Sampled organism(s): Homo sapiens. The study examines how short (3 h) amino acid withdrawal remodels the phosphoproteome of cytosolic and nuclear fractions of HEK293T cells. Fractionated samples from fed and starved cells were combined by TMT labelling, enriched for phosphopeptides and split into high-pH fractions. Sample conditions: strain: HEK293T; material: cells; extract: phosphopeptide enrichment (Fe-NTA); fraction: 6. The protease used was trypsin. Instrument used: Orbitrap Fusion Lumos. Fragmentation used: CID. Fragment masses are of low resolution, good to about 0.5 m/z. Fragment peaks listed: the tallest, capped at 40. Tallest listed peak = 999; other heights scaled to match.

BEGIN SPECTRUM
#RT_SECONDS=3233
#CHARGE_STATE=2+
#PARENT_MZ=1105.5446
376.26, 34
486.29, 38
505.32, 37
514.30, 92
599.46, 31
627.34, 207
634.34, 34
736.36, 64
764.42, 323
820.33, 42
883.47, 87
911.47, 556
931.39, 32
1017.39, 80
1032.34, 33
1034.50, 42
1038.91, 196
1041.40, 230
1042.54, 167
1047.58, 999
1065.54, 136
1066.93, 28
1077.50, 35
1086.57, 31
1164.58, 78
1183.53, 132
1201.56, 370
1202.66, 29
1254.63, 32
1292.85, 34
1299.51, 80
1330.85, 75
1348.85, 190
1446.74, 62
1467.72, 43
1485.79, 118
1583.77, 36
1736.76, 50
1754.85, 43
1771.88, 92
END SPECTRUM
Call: [TMT6plex]-GNLLHFPSS[Phospho]QGEEEK[TMT6plex]
ID confidence: tentative
Runners-up: [TMT6plex]-GNLLHFPS[Phospho]SQGEEEK[TMT6plex] (tentative)
Source protein: TP53-binding protein 1 (TP53BP1, Q12888)
Residues: 1060-1074
Organism: Homo sapiens
Observed mass: 2209.075 Da
Peak annotations (top candidate): 376.26 [y1 +K[TMT6plex]] | 505.32 [y2 +E] | 634.34 [y3 +E] | 820.33 [y5 +GE] | 1299.51 [y9] | 1446.74 [y10 +F] | 1583.77 [y11 +H] | 514.30 [b3 +[TMT6plex]-GNL] | 627.34 [b4 +L] | 764.42 [b5 +H] | 911.47 [b6 +F] | 931.39 [y6-NH3] | 1017.39 [y7-H3PO4] | 1201.56 [y9-H3PO4] | 1485.79 [y11-H3PO4] | 1077.50 [b8-H2O] | 1164.58 [b9-H3PO4] | 1736.76 [b14-H3PO4] | 486.29 [a3] | 599.46 [a4] | 736.36 [a5] | 883.47 [a6] | 1202.66 [y9-H3PO4 isotope]